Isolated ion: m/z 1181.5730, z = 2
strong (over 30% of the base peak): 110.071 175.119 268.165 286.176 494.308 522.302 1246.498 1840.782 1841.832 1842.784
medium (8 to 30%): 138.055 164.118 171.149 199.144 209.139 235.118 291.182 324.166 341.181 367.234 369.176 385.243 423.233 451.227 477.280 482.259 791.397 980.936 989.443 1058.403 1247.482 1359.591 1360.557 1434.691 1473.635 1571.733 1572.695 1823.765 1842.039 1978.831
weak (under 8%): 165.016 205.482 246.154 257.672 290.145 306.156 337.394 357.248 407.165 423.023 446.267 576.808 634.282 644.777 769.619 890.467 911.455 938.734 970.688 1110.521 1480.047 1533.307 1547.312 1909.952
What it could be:
  VVSVHPGDVLITSC(+57.02)TYNTEDR, 99%
Molecular formula: C100H160N28O36S; Monoisotopic mass: 2361.1271 Da; Cleavages seen: 12 of 20; Protein match: Dopamine beta-hydroxylase (DBH, P09172); Position in protein: 453-473; Measured neutral mass: 2361.131 Da
Ions assigned:
- 522.30: b5+
- 494.31: a5+
- 110.07: immonium H
- 175.12: y1+
- 268.17: b3-H2O+
- 286.18: b3+
- 1246.50: y10+
- 367.23: b4-H2O+
- 1571.73: y13+
- 1359.59: y11+
- 324.17: int SVH
- 171.15: a2+
- 423.23: int VSVH
- 482.26: int PGDVL
- 199.14: b2+
- 791.40: b8+
- 980.94: y17-NH3++
- 385.24: b4+
- 1058.40: y8+
- 989.44: y17++
- 369.18: int PGDV
- 290.15: y2+
- 890.47: b9+
- 306.16: int SVH-H2O
- 357.25: a4+
- 407.17: int HPGD
- 634.28: y5+

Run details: This sample is of Homo sapiens origin. Recorded for this sample: clinical group: histologically normal; time: adult; material: prostate; extract: basic reversed-phase peptide fractionation; method: basic reversed-phase fractionation, LTQ Orbitrap Elite; fraction: 16. Proteins were cut into peptides with trypsin. These are HCD spectra.